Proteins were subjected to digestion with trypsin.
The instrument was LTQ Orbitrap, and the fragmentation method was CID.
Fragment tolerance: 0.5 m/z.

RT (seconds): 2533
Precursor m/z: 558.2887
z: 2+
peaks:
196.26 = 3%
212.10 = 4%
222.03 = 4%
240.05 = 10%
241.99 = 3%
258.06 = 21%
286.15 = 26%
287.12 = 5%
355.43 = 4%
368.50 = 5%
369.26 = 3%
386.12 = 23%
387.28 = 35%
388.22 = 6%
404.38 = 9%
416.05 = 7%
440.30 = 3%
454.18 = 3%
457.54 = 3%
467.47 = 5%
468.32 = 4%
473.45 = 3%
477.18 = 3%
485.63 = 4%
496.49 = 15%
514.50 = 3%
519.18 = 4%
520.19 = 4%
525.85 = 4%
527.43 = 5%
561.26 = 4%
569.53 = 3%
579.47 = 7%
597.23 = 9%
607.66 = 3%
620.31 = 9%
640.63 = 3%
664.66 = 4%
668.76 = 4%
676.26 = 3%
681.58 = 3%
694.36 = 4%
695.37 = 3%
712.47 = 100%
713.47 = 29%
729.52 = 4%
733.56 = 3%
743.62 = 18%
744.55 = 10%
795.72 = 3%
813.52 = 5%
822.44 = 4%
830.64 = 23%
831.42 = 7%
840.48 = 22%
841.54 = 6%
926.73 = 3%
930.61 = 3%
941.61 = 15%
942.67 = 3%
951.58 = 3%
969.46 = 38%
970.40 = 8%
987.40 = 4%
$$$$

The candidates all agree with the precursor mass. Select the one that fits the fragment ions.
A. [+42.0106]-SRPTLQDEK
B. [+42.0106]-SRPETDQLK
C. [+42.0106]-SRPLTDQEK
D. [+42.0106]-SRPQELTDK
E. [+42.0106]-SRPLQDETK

C

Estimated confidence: 0.99
Fragment annotation: 404.38 (y3) | 519.18 (y4) | 620.31 (y5) | 733.56 (y6) | 830.64 (y7) | 286.15 (b2) | 496.49 (b4) | 597.23 (b5) | 712.47 (b6) | 840.48 (b7) | 969.46 (b8) | 386.12 (y3-H2O) | 387.28 (y3-NH3) | 813.52 (y7-NH3) | 579.47 (b5-H2O) | 694.36 (b6-H2O) | 822.44 (b7-H2O) | 951.58 (b8-H2O) | 941.61 (a8) | 258.06 (a2 or y2-H2O) | 388.22 (y3-NH3 13C) | 713.47 (b6 13C) | 841.54 (b7 13C) | 970.40 (b8 13C)